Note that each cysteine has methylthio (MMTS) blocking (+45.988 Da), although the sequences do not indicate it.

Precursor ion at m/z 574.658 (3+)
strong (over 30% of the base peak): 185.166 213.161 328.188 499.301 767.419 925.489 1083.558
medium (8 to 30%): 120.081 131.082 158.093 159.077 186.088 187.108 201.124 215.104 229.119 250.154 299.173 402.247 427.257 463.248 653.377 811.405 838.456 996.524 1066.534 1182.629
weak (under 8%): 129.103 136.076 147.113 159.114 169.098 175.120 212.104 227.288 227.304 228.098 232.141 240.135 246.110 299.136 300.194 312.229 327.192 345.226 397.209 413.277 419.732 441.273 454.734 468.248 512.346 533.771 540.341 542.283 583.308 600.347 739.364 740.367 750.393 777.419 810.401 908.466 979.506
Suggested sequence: VLVDIVSASANAT(-h2o)PGLGR (confidence 75%)
Precursor neutral mass: 1720.952 Da
Matched peaks: 175.12: y1, 232.14: y2, 345.23: y3, 402.25: y4, 499.30: y5, 250.15: y5^2, 653.38: y7, 327.19: y7^2, 767.42: y8, 838.46: y9, 419.73: y9^2, 925.49: y10, 463.25: y10^2, 996.52: y11, 1083.56: y12, 542.28: y12^2, 1182.63: y13, 213.16: b2, 312.23: b3, 427.26: b4, 540.34: b5, 158.09: y1-NH3, 750.39: y8-NH3, 908.47: y10-NH3, 454.73: y10-NH3^2, 979.51: y11-NH3, 1066.53: y12-NH3, 533.77: y12-NH3^2, 583.31: y13-NH3^2, 185.17: a2, 512.35: a5, 131.08: int. SA-CO, 159.08: int. SA, 159.11: int. VS-CO, 169.10: int. VS-H2O, 186.09: int. AN, 187.11: int. VS, 201.12: int. DI-CO, 215.10: int. VD, 228.10: int. SAS-H2O, 229.12: int. DI, 246.11: int. SAS, 300.19: int. IVS, 328.19: int. LVD, 441.27: int. LVDI

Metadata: The sample was obtained from Arabidopsis thaliana. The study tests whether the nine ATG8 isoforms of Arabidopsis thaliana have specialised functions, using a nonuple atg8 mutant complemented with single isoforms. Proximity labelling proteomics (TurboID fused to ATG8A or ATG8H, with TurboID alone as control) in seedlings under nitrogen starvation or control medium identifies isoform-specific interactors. The sample: strain: Col-0; material: seedlings, 7-day-old; extract: streptavidin pull-down of biotinylated proteins, on-bead trypsin digest. Cleaved with trypsin. Note that the data were acquired on Orbitrap Exploris 480 with HCD fragmentation.